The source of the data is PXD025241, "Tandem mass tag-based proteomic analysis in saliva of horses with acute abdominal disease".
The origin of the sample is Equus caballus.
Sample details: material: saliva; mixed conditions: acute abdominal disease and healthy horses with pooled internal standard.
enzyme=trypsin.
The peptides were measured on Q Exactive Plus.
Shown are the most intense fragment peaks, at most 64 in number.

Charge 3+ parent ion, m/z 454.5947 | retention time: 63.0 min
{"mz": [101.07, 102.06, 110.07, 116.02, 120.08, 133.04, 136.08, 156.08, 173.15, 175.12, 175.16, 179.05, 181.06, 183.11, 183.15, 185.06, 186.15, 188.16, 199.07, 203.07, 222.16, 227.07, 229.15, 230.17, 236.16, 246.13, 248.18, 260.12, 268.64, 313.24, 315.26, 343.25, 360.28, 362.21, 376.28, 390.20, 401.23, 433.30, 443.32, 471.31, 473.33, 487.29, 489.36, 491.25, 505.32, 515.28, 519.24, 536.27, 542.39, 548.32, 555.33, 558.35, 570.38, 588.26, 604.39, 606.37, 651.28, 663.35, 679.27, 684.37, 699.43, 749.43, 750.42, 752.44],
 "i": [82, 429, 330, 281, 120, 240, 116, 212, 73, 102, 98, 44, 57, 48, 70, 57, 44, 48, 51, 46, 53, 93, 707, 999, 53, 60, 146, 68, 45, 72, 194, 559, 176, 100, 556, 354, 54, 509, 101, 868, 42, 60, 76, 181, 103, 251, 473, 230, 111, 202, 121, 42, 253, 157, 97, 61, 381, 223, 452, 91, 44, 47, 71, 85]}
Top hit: [TMT6plex]-LQVEDDGK[TMT6plex]
Reliability: 0.99
Elemental formula: C53[13C]8H102N12[15N]2O20 | Explained intensity: 42% | Bonds covered: 7 of 7 | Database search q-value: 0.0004 | Organism: Equus caballus | Measured neutral mass: 1360.762 Da | Cleavage: one end was not made by the enzyme | Order taken from the database: none
Interpreted peaks: Imm-Q at 101.07; Imm-E at 102.06; whole tag at 230.17; a1 at 315.26; b1 at 343.25; y1 at 376.28; y2 at 433.30; a2 at 443.32; b2 at 471.31; a3 at 542.39; y3 at 548.32; b3 at 570.38; y4 at 663.35; b4 at 699.43